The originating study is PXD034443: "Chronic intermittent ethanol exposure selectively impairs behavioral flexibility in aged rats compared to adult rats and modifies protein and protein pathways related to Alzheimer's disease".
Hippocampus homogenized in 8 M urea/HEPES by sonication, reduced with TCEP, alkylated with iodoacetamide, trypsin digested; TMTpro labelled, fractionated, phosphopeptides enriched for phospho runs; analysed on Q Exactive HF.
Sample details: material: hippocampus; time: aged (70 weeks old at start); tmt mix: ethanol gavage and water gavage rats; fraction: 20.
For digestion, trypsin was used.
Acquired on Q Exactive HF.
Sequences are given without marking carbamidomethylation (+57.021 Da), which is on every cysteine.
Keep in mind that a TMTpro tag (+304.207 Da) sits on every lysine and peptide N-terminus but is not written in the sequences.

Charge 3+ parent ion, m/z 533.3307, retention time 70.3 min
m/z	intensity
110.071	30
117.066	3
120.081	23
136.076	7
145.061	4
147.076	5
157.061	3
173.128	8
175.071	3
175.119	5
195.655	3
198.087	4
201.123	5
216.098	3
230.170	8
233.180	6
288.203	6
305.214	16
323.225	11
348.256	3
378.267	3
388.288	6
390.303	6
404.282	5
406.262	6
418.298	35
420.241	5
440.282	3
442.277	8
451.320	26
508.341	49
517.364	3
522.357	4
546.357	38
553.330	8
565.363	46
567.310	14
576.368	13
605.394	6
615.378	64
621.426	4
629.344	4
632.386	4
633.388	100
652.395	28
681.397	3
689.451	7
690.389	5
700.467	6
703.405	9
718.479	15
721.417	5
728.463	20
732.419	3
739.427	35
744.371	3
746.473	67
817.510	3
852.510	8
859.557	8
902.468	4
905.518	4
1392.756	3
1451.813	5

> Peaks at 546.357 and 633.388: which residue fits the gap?
A gap of 87.031 fits serine (S), residue mass 87.032.

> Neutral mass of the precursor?
1596.970 Da, the result of (m/z minus 1.00728) times 3.

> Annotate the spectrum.
451.320 = y1, 508.341 = y2, 565.363 = y3, 652.395 = y4, 739.427 = y5, 852.510 = y6, 418.298 = b1, 546.357 = b2, 633.388 = b3, 746.473 = b4, 859.557 = b5, 721.417 = y5-H2O, 615.378 = b3-H2O, 728.463 = b4-H2O, 390.303 = a1, 605.394 = a3, 718.479 = a4, 117.066 = internal SG-CO, 145.061 = internal SG, 147.076 = internal SS-CO, 157.061 = internal SS-H2O, 173.128 = internal SI-CO, 175.071 = internal SS, 198.087 = internal QS-H2O, 201.123 = internal SI, 216.098 = internal QS, 305.214 = cleaved tag

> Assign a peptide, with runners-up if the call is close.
{"IQSILSSGGK": "99%"}

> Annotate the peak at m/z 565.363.
You are looking at y3 at m/z 565.363, which corresponds to the last 3 residues (GGK), charge 1+.

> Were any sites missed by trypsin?
Missed sites: 0.

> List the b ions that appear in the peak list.
b1, b2, b3, b4 and b5.